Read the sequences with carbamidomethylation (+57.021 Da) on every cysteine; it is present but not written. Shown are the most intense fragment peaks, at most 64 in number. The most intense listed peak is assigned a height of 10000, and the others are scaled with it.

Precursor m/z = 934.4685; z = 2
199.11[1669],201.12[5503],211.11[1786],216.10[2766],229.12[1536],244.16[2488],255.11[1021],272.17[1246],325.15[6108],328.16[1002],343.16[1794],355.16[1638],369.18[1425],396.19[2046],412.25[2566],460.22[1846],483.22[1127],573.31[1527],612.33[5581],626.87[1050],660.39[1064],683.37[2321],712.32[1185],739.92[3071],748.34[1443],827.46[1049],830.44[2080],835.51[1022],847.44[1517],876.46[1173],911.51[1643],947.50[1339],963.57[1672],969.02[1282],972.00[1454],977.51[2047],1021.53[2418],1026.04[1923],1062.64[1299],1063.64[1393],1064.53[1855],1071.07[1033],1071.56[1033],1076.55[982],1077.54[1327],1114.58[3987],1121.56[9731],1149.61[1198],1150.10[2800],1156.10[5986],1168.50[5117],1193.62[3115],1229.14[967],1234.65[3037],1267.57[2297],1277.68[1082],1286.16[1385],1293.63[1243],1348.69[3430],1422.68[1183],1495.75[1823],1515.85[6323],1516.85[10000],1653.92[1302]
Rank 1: SSPTFNLGSFFAP(+15.99)SPAPK, moderate, 70%
Neutral mass: 1866.922 Da
Annotated peaks:
y2: 244.16
y4: 412.25
y6: 612.33
y7: 683.37
y8: 830.44
y9: 977.51
y10: 1064.53
y11: 1121.56
y12: 1234.65
y13: 1348.69
y14: 1495.75
y16^2: 847.44
b4-H2O: 355.16
AP(+15.99)SP internal: 369.18
PTFN internal: 460.22
PTFNL internal: 573.31

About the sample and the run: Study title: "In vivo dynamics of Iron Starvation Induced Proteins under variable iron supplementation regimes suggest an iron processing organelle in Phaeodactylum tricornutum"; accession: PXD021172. The sample originates from Phaeodactylum tricornutum. Sample details: material: cells. Proteins were subjected to digestion with trypsin. Instrument | Q Exactive Plus.